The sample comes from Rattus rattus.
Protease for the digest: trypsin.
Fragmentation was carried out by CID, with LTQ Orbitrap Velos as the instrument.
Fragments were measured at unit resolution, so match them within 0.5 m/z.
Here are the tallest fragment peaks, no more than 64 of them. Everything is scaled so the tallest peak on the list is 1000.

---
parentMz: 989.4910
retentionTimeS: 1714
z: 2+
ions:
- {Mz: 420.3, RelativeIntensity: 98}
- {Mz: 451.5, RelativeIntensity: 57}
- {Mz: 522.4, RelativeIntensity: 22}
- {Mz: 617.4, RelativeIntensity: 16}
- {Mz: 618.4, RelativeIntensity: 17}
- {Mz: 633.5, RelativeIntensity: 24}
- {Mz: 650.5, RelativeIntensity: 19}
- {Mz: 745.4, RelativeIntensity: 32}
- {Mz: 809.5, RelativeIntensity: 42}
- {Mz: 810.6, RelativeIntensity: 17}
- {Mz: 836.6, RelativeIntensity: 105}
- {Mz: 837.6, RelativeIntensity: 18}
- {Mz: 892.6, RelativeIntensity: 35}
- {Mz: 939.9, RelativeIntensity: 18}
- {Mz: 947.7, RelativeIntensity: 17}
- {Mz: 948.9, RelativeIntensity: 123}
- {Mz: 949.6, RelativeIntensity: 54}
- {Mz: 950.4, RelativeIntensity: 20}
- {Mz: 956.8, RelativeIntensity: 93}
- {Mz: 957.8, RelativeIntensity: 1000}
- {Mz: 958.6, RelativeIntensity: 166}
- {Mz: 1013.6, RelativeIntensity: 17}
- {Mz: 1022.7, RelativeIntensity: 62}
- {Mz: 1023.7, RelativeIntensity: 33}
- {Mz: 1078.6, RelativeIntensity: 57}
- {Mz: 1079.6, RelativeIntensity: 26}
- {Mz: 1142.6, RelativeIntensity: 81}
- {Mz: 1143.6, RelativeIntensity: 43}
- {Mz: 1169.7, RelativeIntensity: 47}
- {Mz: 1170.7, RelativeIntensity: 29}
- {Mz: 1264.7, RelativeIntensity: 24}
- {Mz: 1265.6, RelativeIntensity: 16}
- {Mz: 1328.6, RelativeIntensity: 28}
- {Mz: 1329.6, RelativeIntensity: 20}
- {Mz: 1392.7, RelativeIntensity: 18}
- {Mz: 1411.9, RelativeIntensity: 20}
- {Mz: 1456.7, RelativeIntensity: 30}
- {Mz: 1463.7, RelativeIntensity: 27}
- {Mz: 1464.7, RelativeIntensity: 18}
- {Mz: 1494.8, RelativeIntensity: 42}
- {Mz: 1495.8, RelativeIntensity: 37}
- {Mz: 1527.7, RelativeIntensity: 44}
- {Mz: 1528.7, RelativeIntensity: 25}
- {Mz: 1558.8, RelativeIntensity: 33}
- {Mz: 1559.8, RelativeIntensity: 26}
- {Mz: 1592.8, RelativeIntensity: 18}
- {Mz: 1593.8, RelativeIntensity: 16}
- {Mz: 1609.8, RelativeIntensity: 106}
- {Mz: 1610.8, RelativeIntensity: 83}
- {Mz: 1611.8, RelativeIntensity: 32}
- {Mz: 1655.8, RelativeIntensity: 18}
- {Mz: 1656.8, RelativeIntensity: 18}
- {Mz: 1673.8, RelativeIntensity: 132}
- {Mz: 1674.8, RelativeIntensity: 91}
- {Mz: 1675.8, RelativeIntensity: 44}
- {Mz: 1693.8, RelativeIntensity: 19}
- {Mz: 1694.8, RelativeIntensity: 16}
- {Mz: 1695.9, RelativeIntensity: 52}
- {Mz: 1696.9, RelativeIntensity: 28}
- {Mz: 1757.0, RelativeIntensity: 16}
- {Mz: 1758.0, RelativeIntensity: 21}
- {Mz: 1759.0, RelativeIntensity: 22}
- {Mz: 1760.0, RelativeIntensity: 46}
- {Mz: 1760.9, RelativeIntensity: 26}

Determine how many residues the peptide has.
A total of 12 residues.

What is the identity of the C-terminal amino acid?
K, lysine.

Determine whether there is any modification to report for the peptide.
Yes. Modification entry: an iTRAQ 8-plex tag on the N-terminus, oxidation on M2 and an iTRAQ 8-plex tag on K12.

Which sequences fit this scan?
[iTRAQ8plex]-DM[Oxidation]NQFGEGEQAK[iTRAQ8plex]
Posterior probability: 99%

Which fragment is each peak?
b1 420.3, y1 451.5, y2 522.4, y3-NH3 633.5, y3 650.5, b4 809.5, b4 M+1 810.6, y5 836.6, y5 M+1 837.6, b6 1013.6, y7 1022.7, y7 M+1 1023.7, b7 1142.6, b7 M+1 1143.6, y8 1169.7, y8 M+1 1170.7, b9 1328.6, b9 M+1 1329.6, b10 1456.7, b11 1527.7, b11 M+1 1528.7, y11 1558.8, y11 M+1 1559.8

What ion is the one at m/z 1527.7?
The annotation at m/z 1527.7 is b11, which stands for the first 11 residues (DMNQFGEGEQA), charge 1+.

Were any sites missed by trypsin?
No, none.

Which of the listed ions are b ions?
b1, b4, b6, b7, b9, b10 and b11.

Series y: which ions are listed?
y1, y2, y3, y5, y7, y8 and y11.